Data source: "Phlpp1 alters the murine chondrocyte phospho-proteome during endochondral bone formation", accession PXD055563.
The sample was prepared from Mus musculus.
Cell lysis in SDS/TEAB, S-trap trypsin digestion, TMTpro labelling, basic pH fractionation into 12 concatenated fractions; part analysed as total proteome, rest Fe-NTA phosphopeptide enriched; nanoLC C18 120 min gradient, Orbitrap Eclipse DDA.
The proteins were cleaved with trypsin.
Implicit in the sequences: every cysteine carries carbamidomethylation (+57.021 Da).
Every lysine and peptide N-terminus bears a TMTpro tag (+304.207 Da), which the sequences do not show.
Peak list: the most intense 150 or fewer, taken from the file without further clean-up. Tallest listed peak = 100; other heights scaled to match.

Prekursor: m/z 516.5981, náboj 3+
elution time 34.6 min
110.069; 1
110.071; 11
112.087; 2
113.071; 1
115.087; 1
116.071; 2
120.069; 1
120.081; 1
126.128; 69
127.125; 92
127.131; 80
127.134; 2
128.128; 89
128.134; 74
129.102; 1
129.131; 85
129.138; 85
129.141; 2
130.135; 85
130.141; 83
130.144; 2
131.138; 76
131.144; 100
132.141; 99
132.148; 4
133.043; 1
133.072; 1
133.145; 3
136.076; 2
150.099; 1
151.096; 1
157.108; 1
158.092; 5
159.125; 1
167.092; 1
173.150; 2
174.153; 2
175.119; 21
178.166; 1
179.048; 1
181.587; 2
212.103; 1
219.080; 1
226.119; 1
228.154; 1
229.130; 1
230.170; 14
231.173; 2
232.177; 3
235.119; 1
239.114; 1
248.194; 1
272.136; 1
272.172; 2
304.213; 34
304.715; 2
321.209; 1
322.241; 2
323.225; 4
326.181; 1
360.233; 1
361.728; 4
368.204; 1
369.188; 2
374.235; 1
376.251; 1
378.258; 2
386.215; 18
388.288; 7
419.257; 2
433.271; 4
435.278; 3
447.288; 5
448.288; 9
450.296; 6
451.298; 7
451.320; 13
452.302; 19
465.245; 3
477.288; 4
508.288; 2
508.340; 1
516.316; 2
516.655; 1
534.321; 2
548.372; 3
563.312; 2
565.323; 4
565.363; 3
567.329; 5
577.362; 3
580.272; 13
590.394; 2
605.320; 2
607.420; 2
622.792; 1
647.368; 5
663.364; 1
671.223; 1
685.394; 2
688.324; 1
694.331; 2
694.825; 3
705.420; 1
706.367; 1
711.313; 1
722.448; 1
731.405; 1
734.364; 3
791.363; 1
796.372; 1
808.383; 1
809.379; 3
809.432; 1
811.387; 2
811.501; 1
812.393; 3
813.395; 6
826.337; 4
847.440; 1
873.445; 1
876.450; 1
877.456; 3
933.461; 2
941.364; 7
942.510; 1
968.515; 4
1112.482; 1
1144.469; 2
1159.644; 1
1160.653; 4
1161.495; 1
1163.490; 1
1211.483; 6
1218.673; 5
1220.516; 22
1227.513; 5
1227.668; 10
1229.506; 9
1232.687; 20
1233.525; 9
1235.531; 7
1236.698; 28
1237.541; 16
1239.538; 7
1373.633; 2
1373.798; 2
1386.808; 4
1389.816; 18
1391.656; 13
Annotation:
imm R-NH3 112.087
reporter ion 126.128
reporter ion 127.125
reporter ion 127.131
reporter ion 127.134
reporter ion 128.128
reporter ion 128.134
reporter ion 129.131
reporter ion 129.138
reporter ion 129.141
reporter ion 130.135
reporter ion 130.141
reporter ion 130.144
reporter ion 131.138
reporter ion 131.144
reporter ion 132.141
reporter ion 132.148
imm C(cam) 133.043
reporter ion 133.145
y1-H2O 157.108
y1-NH3 158.092
y1 175.119
y2^2+ 304.213
y2^2+ iso1 304.715
y3^2+ 361.728
b1 465.245
b2 580.272
y2-NH3 590.394
y2 607.420
y3-NH3 705.420
b3 711.313
y3 722.448
b4 826.337
b5 941.364
y5 968.515
Possible peptides:
- CDMDDKR, 99%
Modifications: only the fixed ones; Chemical formula: C50[13C]14H108N14[15N]4O21S2; Intensity explained: 72%; Bond coverage: 6 of 6; Precursor neutral mass: 1546.772 Da; Order taken from the database: none